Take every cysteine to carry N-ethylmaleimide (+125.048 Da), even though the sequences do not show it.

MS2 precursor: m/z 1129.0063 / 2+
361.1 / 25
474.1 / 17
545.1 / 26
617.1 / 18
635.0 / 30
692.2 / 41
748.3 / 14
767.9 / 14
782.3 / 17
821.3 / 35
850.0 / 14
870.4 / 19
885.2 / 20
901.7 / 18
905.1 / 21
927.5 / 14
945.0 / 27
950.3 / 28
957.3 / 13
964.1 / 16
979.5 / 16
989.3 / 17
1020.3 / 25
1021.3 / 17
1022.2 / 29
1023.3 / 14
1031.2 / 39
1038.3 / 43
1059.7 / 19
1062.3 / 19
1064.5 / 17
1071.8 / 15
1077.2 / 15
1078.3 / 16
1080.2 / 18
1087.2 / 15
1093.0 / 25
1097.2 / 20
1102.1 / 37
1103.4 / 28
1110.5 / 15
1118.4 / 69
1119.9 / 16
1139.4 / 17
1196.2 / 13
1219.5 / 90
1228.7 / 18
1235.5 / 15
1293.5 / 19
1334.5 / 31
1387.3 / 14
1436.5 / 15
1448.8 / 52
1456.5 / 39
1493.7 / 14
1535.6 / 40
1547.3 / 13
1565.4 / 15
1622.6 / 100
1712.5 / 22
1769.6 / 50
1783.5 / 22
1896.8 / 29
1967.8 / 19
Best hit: GADIMFSSNDTPAEEFALADR (99%)
Modifications: none; Error: -1.1 ppm; Matched intensity: 55%; Residues the ladder does not order: G1-M5, P12-A13, D20-R21
Peak labels:
361.1 / 25 y3
474.1 / 17 y4
545.1 / 26 y5
617.1 / 18 b6-H2O
635.0 / 30 b6
692.2 / 41 y6
748.3 / 14 unknown
767.9 / 14 unknown
782.3 / 17 unknown
821.3 / 35 y7
850.0 / 14 unknown
870.4 / 19 unknown
885.2 / 20 y16++
901.7 / 18 unknown
905.1 / 21 unknown
927.5 / 14 unknown
945.0 / 27 unknown
950.3 / 28 y8
957.3 / 13 unknown
964.1 / 16 unknown
979.5 / 16 unknown
989.3 / 17 unknown
1020.3 / 25 b10-H2O
1021.3 / 17 unknown
1022.2 / 29 unknown
1023.3 / 14 unknown
1031.2 / 39 unknown
1038.3 / 43 b10
1059.7 / 19 unknown
1062.3 / 19 unknown
1064.5 / 17 unknown
1071.8 / 15 unknown
1077.2 / 15 unknown
1078.3 / 16 unknown
1080.2 / 18 unknown
1087.2 / 15 unknown
1093.0 / 25 unknown
1097.2 / 20 unknown
1102.1 / 37 unknown
1103.4 / 28 unknown
1110.5 / 15 unknown
1118.4 / 69 y10
1119.9 / 16 precursor-H2O++
1139.4 / 17 b11
1196.2 / 13 unknown
1219.5 / 90 y11
1228.7 / 18 unknown
1235.5 / 15 unknown
1293.5 / 19 unknown
1334.5 / 31 y12
1387.3 / 14 unknown
1436.5 / 15 b14
1448.8 / 52 y13
1456.5 / 39 unknown
1493.7 / 14 unknown
1535.6 / 40 y14
1547.3 / 13 unknown
1565.4 / 15 b15
1622.6 / 100 y15
1712.5 / 22 b16
1769.6 / 50 y16
1783.5 / 22 b17
1896.8 / 29 b18
1967.8 / 19 b19

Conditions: The peptides come from proteins digested with trypsin. Spectra were acquired by CID fragmentation; the instrument was Orbitrap Fusion Lumos. Fragment tolerance: 0.5 m/z.